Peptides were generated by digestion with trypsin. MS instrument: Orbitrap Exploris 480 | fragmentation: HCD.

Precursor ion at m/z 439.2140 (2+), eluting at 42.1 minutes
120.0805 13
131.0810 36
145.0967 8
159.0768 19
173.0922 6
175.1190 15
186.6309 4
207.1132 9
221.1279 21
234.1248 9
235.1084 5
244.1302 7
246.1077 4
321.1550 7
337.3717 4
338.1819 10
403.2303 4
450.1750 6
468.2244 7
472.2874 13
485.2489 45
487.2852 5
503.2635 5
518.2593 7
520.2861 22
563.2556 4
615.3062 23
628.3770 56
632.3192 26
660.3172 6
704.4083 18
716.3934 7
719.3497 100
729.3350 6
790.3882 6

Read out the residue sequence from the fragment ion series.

Since the precursor at m/z 439.2140 has charge 2+, its neutral mass is 876.413 Da.

y series read C-terminus first; origin at water plus a proton (19.018):
y1 175.1190: +156.1012 = R
y2 338.1819: +163.0629 = Y
y3 485.2489: +147.0670 = F
y4 632.3192: +147.0703 = F
y5 719.3497: +87.0305 = S
y6 790.3882: +71.0385 = A
MH+ minus the last y ion: 87.03 = S

b series from the N-terminal end, starting value H+ (1.007):
b2 159.0768: +158.0695 = tentatively A + S, or G + T, order unknown
b3 246.1077: +87.0309 = S

The peptide assignment is SASFFYR, for which the calculated mass is 876.413 Da.

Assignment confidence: 0.99
Assignments:
| m/z | ion |
|---|---|
| 175.1190 | y(1) |
| 338.1819 | y(2) |
| 485.2489 | y(3) |
| 632.3192 | y(4) |
| 719.3497 | y(5) |
| 790.3882 | y(6) |
| 159.0768 | b(2) |
| 246.1077 | b(3) |
| 321.1550 | y(2)-NH3 |
| 468.2244 | y(3)-NH3 |
| 131.0810 | a(2) |
| 207.1132 | internal SF-CO |
| 235.1084 | internal SF |
| 120.0805 | F immonium |